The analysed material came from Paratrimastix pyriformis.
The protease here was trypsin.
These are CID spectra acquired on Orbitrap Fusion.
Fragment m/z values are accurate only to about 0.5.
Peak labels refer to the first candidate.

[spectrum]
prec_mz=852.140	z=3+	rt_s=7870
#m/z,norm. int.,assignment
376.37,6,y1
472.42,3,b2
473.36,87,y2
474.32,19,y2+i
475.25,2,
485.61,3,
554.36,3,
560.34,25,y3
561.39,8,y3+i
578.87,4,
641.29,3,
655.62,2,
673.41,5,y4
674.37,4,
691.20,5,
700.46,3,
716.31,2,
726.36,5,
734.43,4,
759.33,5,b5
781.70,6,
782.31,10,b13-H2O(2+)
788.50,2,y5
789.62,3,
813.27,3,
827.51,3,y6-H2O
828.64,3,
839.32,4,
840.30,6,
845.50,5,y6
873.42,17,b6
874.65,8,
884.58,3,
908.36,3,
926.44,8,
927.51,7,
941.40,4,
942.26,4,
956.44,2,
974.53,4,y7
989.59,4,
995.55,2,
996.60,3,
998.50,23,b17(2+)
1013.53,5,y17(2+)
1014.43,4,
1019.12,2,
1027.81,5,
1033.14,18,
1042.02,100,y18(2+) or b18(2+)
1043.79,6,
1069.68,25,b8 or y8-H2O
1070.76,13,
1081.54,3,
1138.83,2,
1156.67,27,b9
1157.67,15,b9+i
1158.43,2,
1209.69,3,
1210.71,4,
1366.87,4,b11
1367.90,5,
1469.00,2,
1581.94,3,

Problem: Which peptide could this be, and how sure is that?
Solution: (+229.16)-ELGTENPVSPITLEGDLSPK(+229.16)
Match probability: 99%